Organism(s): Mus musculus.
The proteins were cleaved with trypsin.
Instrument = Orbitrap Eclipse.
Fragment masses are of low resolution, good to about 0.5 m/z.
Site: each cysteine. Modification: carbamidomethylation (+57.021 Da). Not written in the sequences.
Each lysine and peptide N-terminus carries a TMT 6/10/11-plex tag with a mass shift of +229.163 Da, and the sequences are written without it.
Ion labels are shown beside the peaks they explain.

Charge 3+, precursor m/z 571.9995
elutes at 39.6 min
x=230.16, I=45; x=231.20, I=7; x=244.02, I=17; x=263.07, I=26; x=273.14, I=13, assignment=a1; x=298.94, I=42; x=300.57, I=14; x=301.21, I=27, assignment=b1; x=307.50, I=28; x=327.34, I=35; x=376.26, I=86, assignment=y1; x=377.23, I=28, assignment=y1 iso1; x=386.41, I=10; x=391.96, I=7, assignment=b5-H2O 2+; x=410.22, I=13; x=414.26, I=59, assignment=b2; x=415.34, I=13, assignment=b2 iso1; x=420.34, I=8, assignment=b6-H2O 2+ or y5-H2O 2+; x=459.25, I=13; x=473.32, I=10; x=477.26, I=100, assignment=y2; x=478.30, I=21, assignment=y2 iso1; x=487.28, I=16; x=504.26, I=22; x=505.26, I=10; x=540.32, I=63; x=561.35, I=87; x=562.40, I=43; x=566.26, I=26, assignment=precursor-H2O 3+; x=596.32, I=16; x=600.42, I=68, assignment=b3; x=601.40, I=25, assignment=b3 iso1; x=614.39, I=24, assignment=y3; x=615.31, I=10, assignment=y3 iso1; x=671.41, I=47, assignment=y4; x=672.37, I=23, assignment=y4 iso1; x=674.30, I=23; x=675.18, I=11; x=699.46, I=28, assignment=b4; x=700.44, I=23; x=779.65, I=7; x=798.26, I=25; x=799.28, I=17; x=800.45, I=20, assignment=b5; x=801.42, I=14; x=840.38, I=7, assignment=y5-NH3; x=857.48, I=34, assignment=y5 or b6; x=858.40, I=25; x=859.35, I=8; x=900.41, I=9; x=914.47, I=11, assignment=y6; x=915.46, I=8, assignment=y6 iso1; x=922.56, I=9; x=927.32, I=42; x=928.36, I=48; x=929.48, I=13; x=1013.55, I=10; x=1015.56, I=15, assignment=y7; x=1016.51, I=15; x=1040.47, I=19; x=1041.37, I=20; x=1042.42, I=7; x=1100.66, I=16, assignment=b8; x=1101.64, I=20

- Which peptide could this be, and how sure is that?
  1. AIWVTGWGHTK (very high, 99%)